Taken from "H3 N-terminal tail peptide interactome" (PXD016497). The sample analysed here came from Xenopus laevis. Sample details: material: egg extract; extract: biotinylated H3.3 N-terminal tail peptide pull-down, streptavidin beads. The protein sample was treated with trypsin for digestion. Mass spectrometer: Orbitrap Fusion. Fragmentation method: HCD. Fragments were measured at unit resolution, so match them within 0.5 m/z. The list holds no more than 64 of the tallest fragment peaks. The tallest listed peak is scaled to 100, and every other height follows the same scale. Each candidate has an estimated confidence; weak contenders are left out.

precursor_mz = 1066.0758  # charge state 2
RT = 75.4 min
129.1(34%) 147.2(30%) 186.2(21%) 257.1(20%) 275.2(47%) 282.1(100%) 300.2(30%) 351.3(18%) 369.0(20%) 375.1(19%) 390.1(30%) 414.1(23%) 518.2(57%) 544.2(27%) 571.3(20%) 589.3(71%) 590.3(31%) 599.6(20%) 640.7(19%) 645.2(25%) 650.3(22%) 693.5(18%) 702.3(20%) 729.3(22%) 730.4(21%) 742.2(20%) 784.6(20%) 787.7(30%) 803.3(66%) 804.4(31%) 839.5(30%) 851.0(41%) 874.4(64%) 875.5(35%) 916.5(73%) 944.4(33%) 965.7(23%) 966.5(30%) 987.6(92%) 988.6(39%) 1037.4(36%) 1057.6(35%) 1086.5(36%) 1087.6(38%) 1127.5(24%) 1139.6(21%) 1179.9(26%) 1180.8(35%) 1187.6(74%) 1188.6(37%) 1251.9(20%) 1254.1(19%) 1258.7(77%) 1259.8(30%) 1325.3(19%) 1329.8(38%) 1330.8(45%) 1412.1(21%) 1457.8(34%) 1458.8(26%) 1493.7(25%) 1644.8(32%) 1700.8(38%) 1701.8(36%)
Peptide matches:
  ISVMGGEQAATVLATIAKDQK: firm
Precursor error: +0.7 ppm; Explained intensity: 66%; Backbone bonds with an ion: 17 of 20; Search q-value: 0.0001; Order taken from the database: I1-S2, G5-E7
Assignments:
282.1: b3-H2O+
987.6: y9+
1258.7: y12+
1187.6: y11+
916.5: y18++
589.3: y5+
803.3: y7+
874.4: y8+
518.2: y4+
275.2: y2+
851.0: y17++
988.6: y9+ iso1
1329.8: y13+
1700.8: y17+
1188.6: y11+ iso1
1701.8: y17+ iso1
1086.5: y10+
875.5: y8+ iso1
129.1: y1-H2O+
1457.8: y14+
944.4: b10+
804.4: y7+ iso1
590.3: y5+ iso1
390.1: y3+
300.2: b3+
1259.8: y12+ iso1
147.2: y1+
966.5: y19++
1458.8: y14+ iso1
1127.5: b12-NH3+
729.3: y14++
702.3: y6+
571.3: y5-H2O+
257.1: y2-H2O+